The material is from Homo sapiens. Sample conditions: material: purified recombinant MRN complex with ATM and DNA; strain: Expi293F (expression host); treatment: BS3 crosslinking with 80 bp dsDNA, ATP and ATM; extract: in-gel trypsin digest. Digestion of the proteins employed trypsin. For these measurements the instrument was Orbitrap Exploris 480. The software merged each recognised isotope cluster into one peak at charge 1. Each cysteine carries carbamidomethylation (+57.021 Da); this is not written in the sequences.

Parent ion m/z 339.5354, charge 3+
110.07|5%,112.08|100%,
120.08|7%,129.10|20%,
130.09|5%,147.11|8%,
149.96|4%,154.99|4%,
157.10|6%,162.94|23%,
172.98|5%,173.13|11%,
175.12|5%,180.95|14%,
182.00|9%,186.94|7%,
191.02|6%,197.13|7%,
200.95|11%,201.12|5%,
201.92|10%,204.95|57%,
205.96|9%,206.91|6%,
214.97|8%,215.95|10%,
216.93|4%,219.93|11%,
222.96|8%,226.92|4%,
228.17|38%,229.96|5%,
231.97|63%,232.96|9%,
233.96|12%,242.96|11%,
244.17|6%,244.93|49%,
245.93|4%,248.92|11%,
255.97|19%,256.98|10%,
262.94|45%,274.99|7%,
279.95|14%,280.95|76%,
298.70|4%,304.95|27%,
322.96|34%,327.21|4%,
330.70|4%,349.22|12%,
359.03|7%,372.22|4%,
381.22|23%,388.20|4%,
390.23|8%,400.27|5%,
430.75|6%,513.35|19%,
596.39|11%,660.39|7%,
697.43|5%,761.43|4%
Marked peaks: 147.11 -> y1; 244.17 -> y2; 400.27 -> y3; 513.35 -> y4; 660.39 -> y5; 330.70 -> y5 2+; 761.43 -> y6; 381.22 -> y6 2+; 430.75 -> y7 2+; 130.09 -> y1-NH3; 596.39 -> y5-CH4SO; 298.70 -> y5-CH4SO 2+; 697.43 -> y6-CH4SO; 349.22 -> y6-CH4SO 2+; 372.22 -> y6-H2O 2+; 129.10 -> a1; 228.17 -> a2
Top candidate: K(fo)VTM(ox)LRPK, probability 75%